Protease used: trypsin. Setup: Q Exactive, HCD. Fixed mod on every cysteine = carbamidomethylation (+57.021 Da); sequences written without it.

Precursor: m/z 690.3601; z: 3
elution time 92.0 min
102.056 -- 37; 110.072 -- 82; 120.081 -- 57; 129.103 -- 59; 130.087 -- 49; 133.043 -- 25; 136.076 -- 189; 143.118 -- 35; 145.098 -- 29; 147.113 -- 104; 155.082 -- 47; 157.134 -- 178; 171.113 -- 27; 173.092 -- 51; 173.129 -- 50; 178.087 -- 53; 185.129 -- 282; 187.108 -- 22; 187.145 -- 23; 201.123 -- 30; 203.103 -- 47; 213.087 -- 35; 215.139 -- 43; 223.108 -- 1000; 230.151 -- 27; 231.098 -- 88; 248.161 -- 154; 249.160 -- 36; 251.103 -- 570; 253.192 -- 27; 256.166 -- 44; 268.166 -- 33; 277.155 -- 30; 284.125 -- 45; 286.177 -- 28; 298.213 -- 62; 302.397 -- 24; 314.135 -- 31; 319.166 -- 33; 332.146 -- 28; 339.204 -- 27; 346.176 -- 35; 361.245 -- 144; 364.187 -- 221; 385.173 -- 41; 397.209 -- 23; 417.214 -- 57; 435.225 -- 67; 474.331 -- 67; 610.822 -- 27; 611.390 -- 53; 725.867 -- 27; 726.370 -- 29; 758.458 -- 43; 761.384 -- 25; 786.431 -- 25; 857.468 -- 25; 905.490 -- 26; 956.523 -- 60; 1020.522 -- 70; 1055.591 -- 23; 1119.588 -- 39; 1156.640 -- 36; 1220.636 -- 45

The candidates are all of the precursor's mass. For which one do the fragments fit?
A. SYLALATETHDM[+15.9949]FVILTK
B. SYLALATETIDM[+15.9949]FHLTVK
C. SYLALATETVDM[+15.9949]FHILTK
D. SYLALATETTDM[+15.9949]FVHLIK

C. Matched b and y ions per candidate: 12 for A, 9 for B, 16 for C and 10 for D.

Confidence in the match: confident
Labelled peaks:
102.056	imm E
110.072	imm H
120.081	imm F
129.103	y1-H2O
130.087	y1-NH3
136.076	imm Y
145.098	int(AT-CO)
147.113	y1
155.082	int(AT-H2O)
157.134	int(LA-CO)
173.092	int(AT)
173.129	int(TV-CO)
185.129	int(LA)
187.145	int(LT-CO)
201.123	int(TV)
203.103	int(TE-CO)
213.087	int(TE-H2O)
215.139	int(LT)
223.108	a2
230.151	y2-H2O
231.098	int(TE)
248.161	y2
249.160	int(YL-CO)
251.103	b2
256.166	int(ALA)
268.166	int(LAT-H2O)
277.155	int(YL)
286.177	int(LAT)
298.213	int(LAL)
314.135	int(TET-H2O)
332.146	int(TET)
346.176	b3-H2O
361.245	y3
364.187	b3
417.214	b4-H2O
435.225	b4
474.331	y4
610.822	y10^2
611.390	y5
725.867	y12^2
726.370	y12^2 iso1
758.458	y6
761.384	y13^2
905.490	y7
956.523	y8-CH4SO
1020.522	y8
1055.591	y9-CH4SO
1119.588	y9
1156.640	y10-CH4SO
1220.636	y10